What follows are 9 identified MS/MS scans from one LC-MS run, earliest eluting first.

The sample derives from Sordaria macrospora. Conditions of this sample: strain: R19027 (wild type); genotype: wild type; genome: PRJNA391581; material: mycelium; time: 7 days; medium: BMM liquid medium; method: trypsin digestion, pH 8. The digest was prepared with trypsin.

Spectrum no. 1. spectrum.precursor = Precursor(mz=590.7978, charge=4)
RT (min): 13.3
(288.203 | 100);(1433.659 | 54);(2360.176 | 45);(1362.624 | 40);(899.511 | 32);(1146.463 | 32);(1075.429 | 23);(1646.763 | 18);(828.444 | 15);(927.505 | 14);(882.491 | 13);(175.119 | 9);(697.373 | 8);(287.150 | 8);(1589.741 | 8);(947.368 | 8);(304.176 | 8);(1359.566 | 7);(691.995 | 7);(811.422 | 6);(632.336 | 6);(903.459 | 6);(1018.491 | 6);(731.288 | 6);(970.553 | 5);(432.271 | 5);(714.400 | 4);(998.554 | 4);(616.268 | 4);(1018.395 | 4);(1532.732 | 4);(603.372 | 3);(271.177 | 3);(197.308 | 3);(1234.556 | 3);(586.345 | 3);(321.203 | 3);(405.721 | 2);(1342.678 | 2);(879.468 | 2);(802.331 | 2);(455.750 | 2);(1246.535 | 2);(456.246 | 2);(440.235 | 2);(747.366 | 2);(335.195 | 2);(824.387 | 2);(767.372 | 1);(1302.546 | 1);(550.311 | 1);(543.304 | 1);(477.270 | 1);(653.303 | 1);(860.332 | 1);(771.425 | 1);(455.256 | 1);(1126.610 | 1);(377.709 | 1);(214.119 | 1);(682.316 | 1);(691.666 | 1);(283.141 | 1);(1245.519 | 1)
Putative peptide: FRKPGQGGVAGASEDRDTQDLR [almost certain, 99%]
Theoretical neutral mass: 2359.1629 Da
Share of listed intensity explained: 70%
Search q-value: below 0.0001
Source protein: Cwf15/Cwc15 cell cycle control protein (SMACR_06483, A0A8S8ZIW3)
Peaks accounted for:
y2: 288.203
y13: 1433.659
parent: 2360.176
y12: 1362.624
y16: 1646.763
b8: 828.444
b9: 927.505
y1: 175.119
b6-NH3: 697.373
b2-NH3: 287.150
y15: 1589.741
b2: 304.176
b8-NH3: 811.422
y5: 632.336
y7: 903.459
y8: 1018.491
a10: 970.553
b3: 432.271
b6: 714.400
b10: 998.554
y14: 1532.732
y2-NH3: 271.177
y10: 1234.556
b5: 586.345
b8-H2O²⁺: 405.721
b14: 1342.678
b9-NH3²⁺: 455.750
y6: 747.366
y11²⁺: 653.303
b7: 771.425
b9-H2O²⁺: 455.256
b12: 1126.610
b7-NH3²⁺: 377.709
internal GGV: 214.119
b20³⁺: 691.666
internal PGQ: 283.141

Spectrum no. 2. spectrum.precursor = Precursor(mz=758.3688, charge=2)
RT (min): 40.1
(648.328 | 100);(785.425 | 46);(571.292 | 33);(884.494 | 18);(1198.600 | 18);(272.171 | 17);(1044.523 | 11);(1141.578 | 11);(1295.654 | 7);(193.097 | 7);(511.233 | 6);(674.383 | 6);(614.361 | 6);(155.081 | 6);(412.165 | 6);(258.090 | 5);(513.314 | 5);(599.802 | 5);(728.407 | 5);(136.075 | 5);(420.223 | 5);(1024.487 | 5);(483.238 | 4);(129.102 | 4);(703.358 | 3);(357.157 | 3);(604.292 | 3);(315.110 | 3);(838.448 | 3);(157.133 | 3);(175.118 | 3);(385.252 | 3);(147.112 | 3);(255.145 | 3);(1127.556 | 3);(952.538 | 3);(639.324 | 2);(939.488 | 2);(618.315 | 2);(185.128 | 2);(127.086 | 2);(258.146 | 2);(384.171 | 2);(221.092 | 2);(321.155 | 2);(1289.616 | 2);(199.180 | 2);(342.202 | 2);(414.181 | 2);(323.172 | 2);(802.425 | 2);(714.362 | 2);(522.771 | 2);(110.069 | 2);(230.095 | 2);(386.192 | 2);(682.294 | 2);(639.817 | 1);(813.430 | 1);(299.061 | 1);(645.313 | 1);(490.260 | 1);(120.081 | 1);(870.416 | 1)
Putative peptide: GYPGPC[Carbamidomethyl]VGNTGAIPR [highly likely, 90%]
Theoretical neutral mass: 1514.7300 Da
Share of listed intensity explained: 83%
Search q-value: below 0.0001
Source protein: beta-glucosidase (SMACR_03290, A0A8S9A298)
Peaks accounted for:
y13²⁺: 648.328
y8: 785.425
y11²⁺: 571.292
y9: 884.494
y12: 1198.600
y2: 272.171
y10: 1044.523
y11: 1141.578
y13: 1295.654
a2: 193.097
internal PGPC[Carbamidomethyl]V: 511.233
y6: 614.361
internal PG: 155.081
internal PGPC[Carbamidomethyl]: 412.165
internal PC[Carbamidomethyl]: 258.090
y5: 513.314
y12²⁺: 599.802
y7: 728.407
imm(Y): 136.075
b4-H2O: 357.157
internal GPC[Carbamidomethyl]: 315.110
internal AI-CO: 157.133
y1: 175.118
y3: 385.252
y2-NH3: 255.145
y13-H2O²⁺: 639.324
internal AI: 185.128
internal PG-CO: 127.086
b2: 221.092
internal GPC[Carbamidomethyl]V: 414.181
y10²⁺: 522.771
internal PC[Carbamidomethyl]-CO: 230.095
y13-NH3²⁺: 639.817
Probably mixed in: LLDAYHVVAEEQK, 2+, precursor 757.90. Ions: y1 147.112, b3 342.202, y5 604.292, y6 703.358, y7 802.425, y8 939.488

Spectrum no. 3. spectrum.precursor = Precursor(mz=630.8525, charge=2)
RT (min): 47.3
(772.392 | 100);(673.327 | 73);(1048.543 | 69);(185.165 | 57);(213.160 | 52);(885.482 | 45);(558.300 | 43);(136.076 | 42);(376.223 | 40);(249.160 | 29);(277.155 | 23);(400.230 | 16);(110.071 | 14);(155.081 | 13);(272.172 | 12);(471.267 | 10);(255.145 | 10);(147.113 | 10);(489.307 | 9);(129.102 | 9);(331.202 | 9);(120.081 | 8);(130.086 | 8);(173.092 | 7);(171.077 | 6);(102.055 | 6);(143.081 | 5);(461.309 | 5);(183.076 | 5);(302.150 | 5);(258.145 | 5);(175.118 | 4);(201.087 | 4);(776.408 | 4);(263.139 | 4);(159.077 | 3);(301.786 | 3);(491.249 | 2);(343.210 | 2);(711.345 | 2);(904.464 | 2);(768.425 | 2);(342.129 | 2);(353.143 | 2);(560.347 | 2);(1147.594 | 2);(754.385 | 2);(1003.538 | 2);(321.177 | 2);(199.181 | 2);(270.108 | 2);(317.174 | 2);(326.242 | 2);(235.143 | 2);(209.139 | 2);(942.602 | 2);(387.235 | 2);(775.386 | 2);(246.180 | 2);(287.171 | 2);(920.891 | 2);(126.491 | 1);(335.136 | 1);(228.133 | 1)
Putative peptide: LVYLVDSAGAPR [almost certain, 99%]
Theoretical neutral mass: 1259.6874 Da
Share of listed intensity explained: 80%
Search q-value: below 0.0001
Source protein: Tr-type G domain-containing protein (SMACR_04878, A0A8S8ZWD7)
Peaks accounted for:
y8: 772.392
y7: 673.327
y10: 1048.543
a2: 185.165
b2: 213.160
y9: 885.482
y6: 558.300
imm(Y): 136.076
b3: 376.223
internal YL-CO: 249.160
internal YL: 277.155
y4: 400.230
y2: 272.172
y5: 471.267
y2-NH3: 255.145
b4: 489.307
a4: 461.309
y1: 175.118
internal VY: 263.139
internal SA: 159.077
internal YLVD: 491.249
y3: 343.210
y8-H2O: 754.385
internal VY-CO: 235.143

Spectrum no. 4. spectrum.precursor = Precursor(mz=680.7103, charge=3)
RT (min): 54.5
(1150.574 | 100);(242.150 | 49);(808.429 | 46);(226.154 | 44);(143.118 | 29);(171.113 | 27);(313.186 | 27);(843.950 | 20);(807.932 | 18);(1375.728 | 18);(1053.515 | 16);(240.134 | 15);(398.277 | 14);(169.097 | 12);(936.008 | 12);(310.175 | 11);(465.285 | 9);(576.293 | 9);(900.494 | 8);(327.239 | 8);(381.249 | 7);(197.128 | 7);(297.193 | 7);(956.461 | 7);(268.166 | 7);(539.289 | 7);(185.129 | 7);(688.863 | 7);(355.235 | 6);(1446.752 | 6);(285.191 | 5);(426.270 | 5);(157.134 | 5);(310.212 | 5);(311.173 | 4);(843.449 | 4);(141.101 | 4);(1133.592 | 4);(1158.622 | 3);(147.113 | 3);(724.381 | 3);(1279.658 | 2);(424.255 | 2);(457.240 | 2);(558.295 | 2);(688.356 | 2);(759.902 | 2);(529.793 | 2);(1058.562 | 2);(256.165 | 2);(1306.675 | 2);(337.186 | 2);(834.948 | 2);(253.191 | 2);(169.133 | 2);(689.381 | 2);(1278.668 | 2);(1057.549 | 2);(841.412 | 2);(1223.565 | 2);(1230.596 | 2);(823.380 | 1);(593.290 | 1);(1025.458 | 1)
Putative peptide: GLALAPAAPKPPPTAETFYK [almost certain, 99%]
Theoretical neutral mass: 2039.1092 Da
Share of listed intensity explained: 67%
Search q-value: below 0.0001
Source protein: MEK2 (mek2, A0A8S8ZHY0)
Peaks accounted for:
y10: 1150.574
b3: 242.150
internal PK: 226.154
a2: 143.118
b2: 171.113
y15²⁺: 807.932
y12: 1375.728
y9: 1053.515
internal APA: 240.134
a5: 398.277
internal AP: 169.097
y2: 310.175
a4: 327.239
internal APK: 297.193
y8: 956.461
internal LA: 185.129
b4: 355.235
y13: 1446.752
b5: 426.270
internal LA-CO: 157.134
internal APAA: 311.173
y16²⁺: 843.449
internal AP-CO: 141.101
y1: 147.113
y3: 457.240
y4: 558.295
y12²⁺: 688.356
internal ALA: 256.165
internal PAAP: 337.186
y16-NH3²⁺: 834.948
y11: 1278.668
y7-H2O: 841.412
internal PPPTAE: 593.290

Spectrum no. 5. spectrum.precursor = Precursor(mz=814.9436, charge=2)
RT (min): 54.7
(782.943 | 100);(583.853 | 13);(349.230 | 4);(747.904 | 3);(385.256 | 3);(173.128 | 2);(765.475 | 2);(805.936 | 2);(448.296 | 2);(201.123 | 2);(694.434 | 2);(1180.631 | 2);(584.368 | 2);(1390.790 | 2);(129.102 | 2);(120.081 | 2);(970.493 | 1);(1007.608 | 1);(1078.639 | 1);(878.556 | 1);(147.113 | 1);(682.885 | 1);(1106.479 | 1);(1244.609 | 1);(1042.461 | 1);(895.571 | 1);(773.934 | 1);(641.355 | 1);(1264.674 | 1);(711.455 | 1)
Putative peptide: SLM[Oxidation]DAAEIAGLRPLR [highly likely, 90%]
Theoretical neutral mass: 1627.8716 Da
Share of listed intensity explained: 87%
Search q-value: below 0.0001
Source protein: Heat shock protein Hsp88 (SMACR_01721, A0A8S8ZYJ1)
Peaks accounted for:
parent-CH4SO²⁺: 782.943
y11²⁺: 583.853
y3: 385.256
a2: 173.128
y7-NH3: 765.475
parent-H2O²⁺: 805.936
y8²⁺: 448.296
b2: 201.123
y6-NH3: 694.434
b12-CH4SO: 1180.631
y9-NH3: 1007.608
y10-NH3: 1078.639
y8-NH3: 878.556
b12: 1244.609
y8: 895.571
y12²⁺: 641.355
y12-NH3: 1264.674
y6: 711.455

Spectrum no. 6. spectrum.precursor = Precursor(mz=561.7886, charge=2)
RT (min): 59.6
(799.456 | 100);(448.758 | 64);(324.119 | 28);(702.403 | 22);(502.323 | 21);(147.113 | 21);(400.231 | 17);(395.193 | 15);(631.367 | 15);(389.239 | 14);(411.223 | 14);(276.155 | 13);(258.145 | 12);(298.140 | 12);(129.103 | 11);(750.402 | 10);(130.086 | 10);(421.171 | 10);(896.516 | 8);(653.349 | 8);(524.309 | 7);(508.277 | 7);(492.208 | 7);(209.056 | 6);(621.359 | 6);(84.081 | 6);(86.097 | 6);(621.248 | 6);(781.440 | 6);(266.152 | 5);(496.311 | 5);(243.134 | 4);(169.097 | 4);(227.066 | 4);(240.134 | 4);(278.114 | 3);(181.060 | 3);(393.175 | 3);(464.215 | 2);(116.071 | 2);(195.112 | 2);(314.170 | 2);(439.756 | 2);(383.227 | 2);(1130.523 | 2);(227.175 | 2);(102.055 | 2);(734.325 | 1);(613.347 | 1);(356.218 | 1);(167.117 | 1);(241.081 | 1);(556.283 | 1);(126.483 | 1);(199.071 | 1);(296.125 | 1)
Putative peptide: [Gln->pyro-Glu]-QDPPAELLEK [almost certain, 99%]
Theoretical neutral mass: 1121.5605 Da
Share of listed intensity explained: 92%
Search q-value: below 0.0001
Source protein: UDP-glucose 4-epimerase (SMACR_01166, A0A8S8ZHJ5)
Peaks accounted for:
y7: 799.456
y8²⁺: 448.758
b3: 324.119
y6: 702.403
y4: 502.323
y1: 147.113
y7²⁺: 400.231
internal PPAE: 395.193
y5: 631.367
y3: 389.239
internal PAEL: 411.223
y2: 276.155
y2-H2O: 258.145
internal PAE: 298.140
y1-H2O: 129.103
y1-NH3: 130.086
b4: 421.171
y8: 896.516
internal PAELLE: 653.349
internal PAELL: 524.309
internal PPAEL: 508.277
b5: 492.208
b2-H2O: 209.056
internal PPAELL: 621.359
imm(K-NH3): 84.081
imm(L/I): 86.097
b6: 621.248
y7-H2O: 781.440
internal EL: 243.134
internal PA: 169.097
b2: 227.066
a4: 393.175
a5: 464.215
internal PP: 195.112
internal AEL: 314.170
y8-H2O²⁺: 439.756
internal LL: 227.175
imm(E): 102.055
internal ELL: 356.218
internal PP-CO: 167.117
a2: 199.071
a3: 296.125

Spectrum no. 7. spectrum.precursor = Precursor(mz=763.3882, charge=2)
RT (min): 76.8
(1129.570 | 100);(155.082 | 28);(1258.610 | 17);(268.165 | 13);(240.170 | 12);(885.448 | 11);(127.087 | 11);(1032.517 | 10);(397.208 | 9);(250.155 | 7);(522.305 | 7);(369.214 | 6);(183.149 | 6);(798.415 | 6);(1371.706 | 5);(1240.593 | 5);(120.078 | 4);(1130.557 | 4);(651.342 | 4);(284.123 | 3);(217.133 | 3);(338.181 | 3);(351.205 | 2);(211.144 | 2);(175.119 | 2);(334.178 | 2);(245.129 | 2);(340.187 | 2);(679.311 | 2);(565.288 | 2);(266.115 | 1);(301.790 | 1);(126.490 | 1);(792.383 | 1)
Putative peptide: GPIEPFSFEAIYR [almost certain, 99%]
Theoretical neutral mass: 1524.7613 Da
Share of listed intensity explained: 93%
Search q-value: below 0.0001
Source protein: TFIID subunit TAF5 NTD2 domain-containing protein (SMACR_04450, A0A8S8ZYJ8)
Peaks accounted for:
y9: 1129.570
b2: 155.082
y10: 1258.610
b3: 268.165
a3: 240.170
y7: 885.448
a2: 127.087
y8: 1032.517
b4: 397.208
b3-H2O: 250.155
y4: 522.305
a4: 369.214
internal PI-CO: 183.149
y6: 798.415
y11: 1371.706
y10-H2O: 1240.593
y5: 651.342
internal PF-CO: 217.133
y2: 338.181
internal PI: 211.144
y1: 175.119
internal PF: 245.129
internal PIE: 340.187
internal PFSFEA: 679.311
y9²⁺: 565.288

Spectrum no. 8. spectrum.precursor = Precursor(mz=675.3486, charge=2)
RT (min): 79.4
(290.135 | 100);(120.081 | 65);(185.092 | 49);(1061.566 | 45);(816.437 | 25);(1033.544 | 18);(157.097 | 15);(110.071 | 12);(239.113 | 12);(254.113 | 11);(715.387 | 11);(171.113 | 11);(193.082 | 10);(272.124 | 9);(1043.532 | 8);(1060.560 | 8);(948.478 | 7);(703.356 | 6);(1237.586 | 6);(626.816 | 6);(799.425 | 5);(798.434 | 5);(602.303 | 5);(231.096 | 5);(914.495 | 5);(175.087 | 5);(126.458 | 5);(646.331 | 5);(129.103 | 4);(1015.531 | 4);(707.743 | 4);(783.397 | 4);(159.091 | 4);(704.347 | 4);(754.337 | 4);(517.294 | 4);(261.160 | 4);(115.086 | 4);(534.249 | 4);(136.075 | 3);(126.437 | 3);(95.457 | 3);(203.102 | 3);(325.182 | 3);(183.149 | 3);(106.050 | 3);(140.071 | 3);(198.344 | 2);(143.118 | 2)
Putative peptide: KWMGVTIGSEGGK [highly likely, 90%]
Theoretical neutral mass: 1348.6809 Da
Share of listed intensity explained: 10%
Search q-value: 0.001
Source protein: Calcium-transporting ATPase (SMACR_04567, A0A8S8ZYV1)
Peaks accounted for:
b7: 816.437
b6: 703.356
b7-H2O: 798.434
b5: 602.303
y1-H2O: 129.103
imm(W): 159.091
y6: 534.249

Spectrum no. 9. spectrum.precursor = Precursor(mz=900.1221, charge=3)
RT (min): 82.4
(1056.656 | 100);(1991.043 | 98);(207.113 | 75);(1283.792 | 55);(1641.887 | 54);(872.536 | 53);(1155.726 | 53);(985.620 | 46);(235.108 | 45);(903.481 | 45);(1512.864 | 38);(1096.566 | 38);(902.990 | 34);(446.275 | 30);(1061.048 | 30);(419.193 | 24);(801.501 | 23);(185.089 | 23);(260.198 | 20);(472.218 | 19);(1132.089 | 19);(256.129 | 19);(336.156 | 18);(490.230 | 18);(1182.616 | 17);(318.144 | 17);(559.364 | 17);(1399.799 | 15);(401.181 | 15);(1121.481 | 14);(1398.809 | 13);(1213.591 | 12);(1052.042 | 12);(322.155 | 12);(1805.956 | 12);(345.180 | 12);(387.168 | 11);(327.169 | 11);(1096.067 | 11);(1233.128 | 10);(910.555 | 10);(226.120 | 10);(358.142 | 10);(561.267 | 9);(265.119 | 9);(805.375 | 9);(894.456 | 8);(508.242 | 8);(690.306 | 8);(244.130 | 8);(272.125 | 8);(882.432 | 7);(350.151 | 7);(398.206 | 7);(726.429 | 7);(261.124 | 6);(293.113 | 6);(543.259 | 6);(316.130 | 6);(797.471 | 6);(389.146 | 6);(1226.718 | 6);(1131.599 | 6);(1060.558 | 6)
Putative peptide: AYTTAAEWYENDGAVALANKLWLK [almost certain, 99%]
Theoretical neutral mass: 2697.3439 Da
Share of listed intensity explained: 72%
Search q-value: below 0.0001
Source protein: Vesicular-fusion protein SEC17 (SMACR_02395, A0A8S8ZJ07)
Peaks accounted for:
y9: 1056.656
y17: 1991.043
a2: 207.113
y12: 1283.792
y15: 1641.887
y7: 872.536
y10: 1155.726
y8: 985.620
b2: 235.108
y14: 1512.864
y16²⁺: 902.990
y3: 446.275
b4-H2O: 419.193
y6: 801.501
y2: 260.198
b3: 336.156
b5-H2O: 490.230
b3-H2O: 318.144
y4: 559.364
y13: 1398.809
y18-NH3²⁺: 1052.042
internal WY-CO: 322.155
internal TTAA: 345.180
internal AEW: 387.168
y19²⁺: 1096.067
internal TAA-H2O: 226.120
b6-H2O: 561.267
internal YT: 265.119
parent-NH3³⁺: 894.456
b5: 508.242
b7-H2O: 690.306
internal TAA: 244.130
internal AAE: 272.125
internal WY: 350.151
internal YE: 293.113
internal EW: 316.130
y20²⁺: 1131.599
y18²⁺: 1060.558